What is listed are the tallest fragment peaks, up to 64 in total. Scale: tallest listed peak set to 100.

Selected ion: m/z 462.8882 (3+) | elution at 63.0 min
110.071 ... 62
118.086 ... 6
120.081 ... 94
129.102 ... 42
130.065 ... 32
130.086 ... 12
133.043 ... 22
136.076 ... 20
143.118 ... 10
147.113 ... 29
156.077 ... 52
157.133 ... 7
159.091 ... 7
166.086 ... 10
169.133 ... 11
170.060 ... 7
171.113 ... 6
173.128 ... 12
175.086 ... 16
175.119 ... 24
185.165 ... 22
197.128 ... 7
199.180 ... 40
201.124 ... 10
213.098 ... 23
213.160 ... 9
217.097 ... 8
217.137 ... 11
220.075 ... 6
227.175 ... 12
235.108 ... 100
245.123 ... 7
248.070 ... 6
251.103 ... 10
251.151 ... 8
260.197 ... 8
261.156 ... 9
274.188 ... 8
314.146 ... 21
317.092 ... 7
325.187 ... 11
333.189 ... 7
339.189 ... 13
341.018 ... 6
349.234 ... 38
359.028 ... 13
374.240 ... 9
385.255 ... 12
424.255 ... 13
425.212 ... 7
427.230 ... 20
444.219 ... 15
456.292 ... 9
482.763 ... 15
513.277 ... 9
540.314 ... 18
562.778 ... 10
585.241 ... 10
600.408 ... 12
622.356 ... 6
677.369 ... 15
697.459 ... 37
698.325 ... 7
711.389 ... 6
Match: DFC[Carbamidomethyl]SSLHIITGH
Posterior probability: 99%
Precursor mass error: +2.1 ppm; Intensity explained: 42%; Taxon: Dehalobacter restrictus; Precursor neutral mass: 1385.643 Da; Peptide ends: one end was not made by the enzyme; Residues whose order the peaks leave open: D1-F2, S4-L6
Peak annotations:
156.077	y1+
213.098	y2+
314.146	y3+
427.230	y4+
540.314	y5+
677.369	y6+
339.189	y6++
482.763	y9++
562.778	y10++
235.108	a2+
425.212	int SSLH
110.071	imm. H
120.081	imm. F
133.043	imm. C(cam)

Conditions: Sampled organism(s): Dehalobacter restrictus. Proteolytic enzyme: trypsin. The mass spectrometer used was Orbitrap Exploris 480, with HCD as the fragmentation method.